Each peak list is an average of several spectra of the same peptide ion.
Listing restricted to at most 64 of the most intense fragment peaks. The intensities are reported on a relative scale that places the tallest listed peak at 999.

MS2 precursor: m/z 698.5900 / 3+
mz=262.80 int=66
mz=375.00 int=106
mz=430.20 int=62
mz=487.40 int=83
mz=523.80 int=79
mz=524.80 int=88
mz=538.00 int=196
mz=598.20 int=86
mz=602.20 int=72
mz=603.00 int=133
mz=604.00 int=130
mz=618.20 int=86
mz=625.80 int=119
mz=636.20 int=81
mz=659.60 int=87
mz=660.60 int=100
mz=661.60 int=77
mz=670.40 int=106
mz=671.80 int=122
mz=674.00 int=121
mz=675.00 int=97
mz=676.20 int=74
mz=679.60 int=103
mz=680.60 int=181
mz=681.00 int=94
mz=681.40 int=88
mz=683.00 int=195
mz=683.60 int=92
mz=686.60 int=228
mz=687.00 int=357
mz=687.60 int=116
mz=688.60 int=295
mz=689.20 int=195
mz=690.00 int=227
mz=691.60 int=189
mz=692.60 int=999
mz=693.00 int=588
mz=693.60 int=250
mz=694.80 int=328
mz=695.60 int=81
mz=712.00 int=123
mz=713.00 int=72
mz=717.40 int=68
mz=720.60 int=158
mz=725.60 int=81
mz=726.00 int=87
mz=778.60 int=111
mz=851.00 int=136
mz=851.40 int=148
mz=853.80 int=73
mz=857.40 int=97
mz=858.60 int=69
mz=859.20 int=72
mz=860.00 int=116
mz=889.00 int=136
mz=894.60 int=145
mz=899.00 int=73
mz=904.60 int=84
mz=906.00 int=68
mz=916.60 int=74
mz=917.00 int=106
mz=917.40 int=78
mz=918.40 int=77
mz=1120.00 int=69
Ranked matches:
* SYEC(+57.02)M(+15.99)SDC(+57.02)ADM(+15.99)SSYLSR [0.99]
Explained intensity: 36%
Peak labels: 375.00 y3 | 430.20 y7(2+) | 487.40 y8(2+) | 524.80 b8(2+) | 538.00 y4 | 603.00 y10(2+) | 618.20 b10(2+) | 660.60 y11(2+) | 687.00 b5 | 691.60 b11(2+) | 692.60 precursor-H2O(3+) | 712.00 y6 | 713.00 y6+i | 726.00 b12-H2O(2+) | 778.60 b13(2+) | 859.20 y7 | 860.00 b14(2+) | 889.00 b7 | 916.60 b15(2+) | 1120.00 b9

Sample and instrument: This one is from Danio rerio. MS2 fragmentation method: CID. Fragment tolerance: 0.5 m/z.